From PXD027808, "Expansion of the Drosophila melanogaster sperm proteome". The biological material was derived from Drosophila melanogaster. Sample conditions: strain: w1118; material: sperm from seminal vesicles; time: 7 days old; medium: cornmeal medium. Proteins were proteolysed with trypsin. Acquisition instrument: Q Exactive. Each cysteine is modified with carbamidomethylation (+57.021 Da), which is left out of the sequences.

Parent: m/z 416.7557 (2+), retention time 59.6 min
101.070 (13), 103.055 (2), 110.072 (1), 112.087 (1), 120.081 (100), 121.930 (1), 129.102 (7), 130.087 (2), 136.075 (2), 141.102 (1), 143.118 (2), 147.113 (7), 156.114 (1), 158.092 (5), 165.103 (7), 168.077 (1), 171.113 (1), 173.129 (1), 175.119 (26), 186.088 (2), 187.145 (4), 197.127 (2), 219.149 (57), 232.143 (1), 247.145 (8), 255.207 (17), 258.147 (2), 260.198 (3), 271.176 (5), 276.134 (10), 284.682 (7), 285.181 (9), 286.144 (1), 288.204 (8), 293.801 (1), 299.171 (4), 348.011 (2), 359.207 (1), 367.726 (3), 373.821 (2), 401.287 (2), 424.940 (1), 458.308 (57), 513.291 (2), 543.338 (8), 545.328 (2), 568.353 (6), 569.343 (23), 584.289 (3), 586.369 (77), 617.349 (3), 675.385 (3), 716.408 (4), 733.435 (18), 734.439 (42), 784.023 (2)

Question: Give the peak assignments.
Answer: y1 +R at 175.12, y2 +L at 288.20, y3 +L at 401.29, y4 +G at 458.31, y5 +Q at 586.37, y6 +F at 733.44, b2 +VF at 247.15, y1-NH3 at 158.09, y2-NH3 at 271.18, y5-NH3 at 569.34, y6-NH3 at 716.41, a2 at 219.15, internal-GL-CO at 143.12, internal-GL at 171.11, internal-QG at 186.09, internal-FQ at 276.13, internal-QGL at 299.17, immonium Q at 101.07, immonium R-NH3 at 112.09, immonium F at 120.08

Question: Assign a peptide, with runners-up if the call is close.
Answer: VFQGLLR
Chance of being right: 0.99

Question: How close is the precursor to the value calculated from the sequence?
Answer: A theoretical m/z of 416.7556 puts the error at +0.2 ppm.